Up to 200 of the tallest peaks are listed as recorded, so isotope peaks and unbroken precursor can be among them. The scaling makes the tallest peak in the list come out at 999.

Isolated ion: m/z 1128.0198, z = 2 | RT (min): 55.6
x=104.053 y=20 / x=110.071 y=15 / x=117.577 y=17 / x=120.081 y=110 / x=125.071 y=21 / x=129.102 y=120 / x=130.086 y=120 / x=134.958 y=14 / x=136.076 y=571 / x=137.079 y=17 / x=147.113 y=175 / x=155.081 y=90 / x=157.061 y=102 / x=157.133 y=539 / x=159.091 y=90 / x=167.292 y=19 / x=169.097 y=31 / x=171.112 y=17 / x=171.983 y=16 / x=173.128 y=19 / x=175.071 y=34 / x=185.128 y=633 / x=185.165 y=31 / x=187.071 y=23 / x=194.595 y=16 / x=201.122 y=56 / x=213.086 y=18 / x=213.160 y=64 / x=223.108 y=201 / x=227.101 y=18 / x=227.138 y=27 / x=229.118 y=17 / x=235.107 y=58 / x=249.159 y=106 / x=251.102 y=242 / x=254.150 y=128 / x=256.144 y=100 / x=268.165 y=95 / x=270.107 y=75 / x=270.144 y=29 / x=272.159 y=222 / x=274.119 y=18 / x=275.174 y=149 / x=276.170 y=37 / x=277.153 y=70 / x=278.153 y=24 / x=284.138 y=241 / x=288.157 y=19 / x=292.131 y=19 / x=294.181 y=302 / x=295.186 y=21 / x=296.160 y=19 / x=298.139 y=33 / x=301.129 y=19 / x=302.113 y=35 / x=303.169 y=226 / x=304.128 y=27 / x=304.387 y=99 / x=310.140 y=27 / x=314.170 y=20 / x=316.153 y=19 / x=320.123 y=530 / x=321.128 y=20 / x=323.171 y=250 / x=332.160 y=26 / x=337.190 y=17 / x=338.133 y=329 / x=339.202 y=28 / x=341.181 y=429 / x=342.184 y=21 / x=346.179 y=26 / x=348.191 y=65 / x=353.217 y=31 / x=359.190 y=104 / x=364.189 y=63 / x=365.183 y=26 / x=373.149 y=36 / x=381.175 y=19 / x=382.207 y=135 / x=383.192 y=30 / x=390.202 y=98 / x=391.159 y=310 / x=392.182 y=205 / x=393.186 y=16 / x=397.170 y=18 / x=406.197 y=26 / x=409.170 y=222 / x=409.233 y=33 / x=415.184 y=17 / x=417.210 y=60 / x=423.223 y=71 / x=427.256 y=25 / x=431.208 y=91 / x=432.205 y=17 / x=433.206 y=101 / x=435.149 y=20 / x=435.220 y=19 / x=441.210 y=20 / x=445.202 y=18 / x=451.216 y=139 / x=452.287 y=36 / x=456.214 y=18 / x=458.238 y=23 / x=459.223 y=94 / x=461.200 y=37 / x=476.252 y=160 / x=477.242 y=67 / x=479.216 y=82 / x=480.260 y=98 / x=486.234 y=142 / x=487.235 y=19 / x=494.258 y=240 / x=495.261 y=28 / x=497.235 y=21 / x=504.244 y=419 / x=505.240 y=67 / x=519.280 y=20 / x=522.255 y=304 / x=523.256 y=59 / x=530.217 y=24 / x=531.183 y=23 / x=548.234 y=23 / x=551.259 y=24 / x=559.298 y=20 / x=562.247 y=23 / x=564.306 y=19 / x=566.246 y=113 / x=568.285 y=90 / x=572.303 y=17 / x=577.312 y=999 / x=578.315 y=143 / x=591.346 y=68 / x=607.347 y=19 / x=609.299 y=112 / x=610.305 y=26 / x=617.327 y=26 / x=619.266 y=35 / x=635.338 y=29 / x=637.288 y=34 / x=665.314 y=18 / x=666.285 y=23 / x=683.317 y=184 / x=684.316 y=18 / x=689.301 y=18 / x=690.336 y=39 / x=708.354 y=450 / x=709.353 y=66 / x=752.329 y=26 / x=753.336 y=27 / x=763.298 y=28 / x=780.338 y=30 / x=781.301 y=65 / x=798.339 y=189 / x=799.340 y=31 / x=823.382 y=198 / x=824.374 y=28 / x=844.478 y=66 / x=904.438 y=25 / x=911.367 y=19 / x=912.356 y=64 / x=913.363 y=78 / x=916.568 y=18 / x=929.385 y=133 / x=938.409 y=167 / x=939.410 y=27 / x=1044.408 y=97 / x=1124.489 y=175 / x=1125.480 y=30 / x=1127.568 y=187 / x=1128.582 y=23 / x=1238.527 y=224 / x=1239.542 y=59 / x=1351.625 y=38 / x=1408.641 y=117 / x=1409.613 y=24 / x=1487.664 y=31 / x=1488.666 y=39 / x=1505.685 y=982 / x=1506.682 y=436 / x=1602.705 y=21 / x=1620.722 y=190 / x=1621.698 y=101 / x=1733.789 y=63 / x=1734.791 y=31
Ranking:
- AISSYIDPGLNWDDMPWFK (fairly high, 90%)
Mods: none | Elemental formula: C106H147N23O30S | Share of listed intensity explained: 71% | Bonds covered: 17 of 18 | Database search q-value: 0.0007 | From protein: FMN hydroxy acid dehydrogenase domain-containing protein (PCOR1329_LOCUS59536, A0ABN9VN33) | Residues: 227-245 | Precursor neutral mass: 2254.025 Da
Explained peaks: 147.113 y1; 294.181 y2; 480.260 y3; 577.312 y4; 708.354 y5; 823.382 y6; 938.409 y7; 1124.489 y8; 1238.527 y9; 1351.625 y10; 1408.641 y11; 1505.685 y12; 753.336 y12++; 1620.722 y13; 1733.789 y14; 185.128 b2; 272.159 b3; 359.190 b4; 522.255 b5; 635.338 b6; 904.438 b9; 129.102 y1-H2O; 130.086 y1-NH3; 276.170 y2-H2O; 277.153 y2-NH3; 559.298 y4-H2O; 1487.664 y12-H2O; 1488.666 y12-NH3; 1602.705 y13-H2O; 254.150 b3-H2O; 341.181 b4-H2O; 504.244 b5-H2O; 617.327 b6-H2O; 157.133 a2; 494.258 a5; 607.347 a6; 155.081 internal-PG; 157.061 internal-SS-H2O; 171.112 internal-GL; 173.128 internal-IS-CO; 175.071 internal-SS; 201.122 internal-IS; 213.086 internal-DP; 223.108 internal-SY-CO; 229.118 internal-ID; 251.102 internal-SY; 256.144 internal-PW-CO; 268.165 internal-PGL; 270.107 internal-DPG; 270.144 internal-ISS-H2O; 274.119 internal-WD-CO; 284.138 internal-PW; 288.157 internal-ISS; 301.129 internal-NW; 302.113 internal-WD; 320.123 internal-SSY-H2O; 338.133 internal-SSY; 346.179 internal-SYI-H2O; 364.189 internal-SYI; 382.207 internal-PGLN; 383.192 internal-IDPG; 392.182 internal-YID; 431.208 internal-PWF; 451.216 internal-ISSY; 479.216 internal-SYID; 531.183 internal-NWDD; 562.247 internal-MPWF; 568.285 internal-PGLNW; 683.317 internal-PGLNWD; 104.053 imm(M); 120.081 imm(F); 136.076 imm(Y); 159.091 imm(W); 137.079 imm(Y) M+1; 278.153 y2-NH3 M+1; 295.186 y2 M+1; 321.128 internal-SSY-H2O M+1; 342.184 b4-H2O M+1; 393.186 internal-YID M+1; 495.261 a5 M+1; 523.256 b5 M+1; 578.315 y4 M+1; 684.316 internal-PGLNWD M+1; 709.353 y5 M+1; 939.410 y7 M+1; 1506.682 y12 M+1; 1734.791 y14 M+1

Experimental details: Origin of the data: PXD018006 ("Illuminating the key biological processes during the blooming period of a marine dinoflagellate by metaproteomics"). Taxon: Prorocentrum donghaiense. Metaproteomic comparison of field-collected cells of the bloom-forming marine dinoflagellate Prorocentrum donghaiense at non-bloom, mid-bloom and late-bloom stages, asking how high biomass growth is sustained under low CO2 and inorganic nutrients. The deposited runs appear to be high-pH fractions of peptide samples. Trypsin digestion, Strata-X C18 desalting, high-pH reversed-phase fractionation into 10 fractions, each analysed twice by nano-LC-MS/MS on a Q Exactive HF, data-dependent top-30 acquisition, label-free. Experimental condition: material: cells (field phytoplankton); setting: coastal sea, dinoflagellate bloom area; extract: tryptic peptides, high-pH reversed-phase fraction. Enzyme: trypsin. The fragmentation method was HCD, and the measurements were made on Q Exactive HF.